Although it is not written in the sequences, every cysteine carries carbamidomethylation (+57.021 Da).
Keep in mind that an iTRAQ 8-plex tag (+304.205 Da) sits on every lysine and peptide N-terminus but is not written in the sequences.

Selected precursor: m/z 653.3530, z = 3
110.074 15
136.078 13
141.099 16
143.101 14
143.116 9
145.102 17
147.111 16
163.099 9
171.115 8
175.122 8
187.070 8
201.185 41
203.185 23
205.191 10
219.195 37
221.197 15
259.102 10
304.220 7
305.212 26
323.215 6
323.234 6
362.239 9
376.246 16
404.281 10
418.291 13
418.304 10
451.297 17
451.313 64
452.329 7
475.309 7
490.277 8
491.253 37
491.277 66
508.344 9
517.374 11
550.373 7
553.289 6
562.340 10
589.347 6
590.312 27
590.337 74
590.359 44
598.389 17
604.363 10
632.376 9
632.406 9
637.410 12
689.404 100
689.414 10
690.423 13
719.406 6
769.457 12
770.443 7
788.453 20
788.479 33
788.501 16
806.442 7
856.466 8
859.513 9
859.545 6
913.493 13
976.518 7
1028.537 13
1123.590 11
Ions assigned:
| m/z | ion |
|---|---|
| 451.31 | y1+ |
| 598.39 | y2+ |
| 769.46 | y4+ |
| 913.49 | y6+ |
| 1028.54 | y7+ |
| 376.25 | b1+ |
| 491.28 | b2+ |
| 590.34 | b3+ |
| 689.41 | b4+ |
| 788.48 | b5+ |
| 859.51 | b6+ |
| 562.34 | a3+ |
| 259.10 | int. SGN |
| 305.21 | intact tag |
Interpretation: ADVVVAADGSGNFK
Est. probability: 0.99
Modifications: only the fixed ones | Formula: C72[13C]14H140N22[15N]2O27 | Theoretical neutral mass: 1957.0730 Da | Precursor mass error: -18.3 ppm | Matched intensity: 33% | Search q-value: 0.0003

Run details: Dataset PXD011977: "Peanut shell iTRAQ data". The specimen is from Arachis hypogaea. The sample: run type: fraction series; material: shell; extract: high-pH reversed-phase peptide fraction; itraq channels: mixed treatment conditions. The enzyme used for digestion was trypsin. The measurements were made on TripleTOF 5600.